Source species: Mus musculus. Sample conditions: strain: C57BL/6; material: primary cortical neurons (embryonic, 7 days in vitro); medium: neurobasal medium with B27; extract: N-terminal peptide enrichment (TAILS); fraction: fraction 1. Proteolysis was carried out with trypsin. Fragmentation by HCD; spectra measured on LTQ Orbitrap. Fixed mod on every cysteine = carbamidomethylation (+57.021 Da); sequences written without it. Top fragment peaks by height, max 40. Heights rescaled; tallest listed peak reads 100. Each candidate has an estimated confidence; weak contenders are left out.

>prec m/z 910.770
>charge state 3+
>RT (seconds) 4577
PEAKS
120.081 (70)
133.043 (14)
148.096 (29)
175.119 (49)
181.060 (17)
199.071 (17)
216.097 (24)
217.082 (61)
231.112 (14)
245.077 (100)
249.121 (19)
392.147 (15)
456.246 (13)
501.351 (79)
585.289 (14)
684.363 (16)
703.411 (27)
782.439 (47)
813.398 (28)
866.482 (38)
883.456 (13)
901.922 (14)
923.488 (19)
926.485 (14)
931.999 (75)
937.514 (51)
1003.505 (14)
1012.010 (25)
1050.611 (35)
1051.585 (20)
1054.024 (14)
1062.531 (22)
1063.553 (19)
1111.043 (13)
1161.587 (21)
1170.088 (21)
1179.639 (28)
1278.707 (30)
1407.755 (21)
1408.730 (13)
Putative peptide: DEFTNTCPSDK(me2)EVEIAYSDVAK(me2)R
Match confidence: 90%
Molecular formula: C117H184N30O43S
Calculated mass: 2729.2854 Da
Bonds covered: 15 of 22
Species: Mus musculus
Precursor neutral mass: 2729.288 Da
Residues the ladder does not order: D1-E2, T4-N5, P8-D10, S18-D19, V20-K22
Assignments:
* 120.081 = imm(F)
* 133.043 = imm(C(cam))
* 175.119 = y1
* 216.097 = TN internal
* 217.082 = a2
* 231.112 = FT-H2O internal
* 245.077 = b2
* 249.121 = FT internal
* 392.147 = b3
* 456.246 = PSDK(me2) internal
* 501.351 = y4
* 585.289 = PSDK(me2)E internal
* 684.363 = PSDK(me2)EV internal
* 703.411 = y6
* 782.439 = y13++
* 866.482 = y7
* 923.488 = y16-NH3++
* 931.999 = y16++
* 937.514 = y8
* 1003.505 = y17-NH3++
* 1012.010 = y17++
* 1050.611 = y9
* 1054.024 = y18-NH3++
* 1062.531 = y18++
* 1111.043 = y19-NH3++
* 1161.587 = y20-NH3++
* 1170.088 = y20++
* 1179.639 = y10
* 1278.707 = y11
* 1407.755 = y12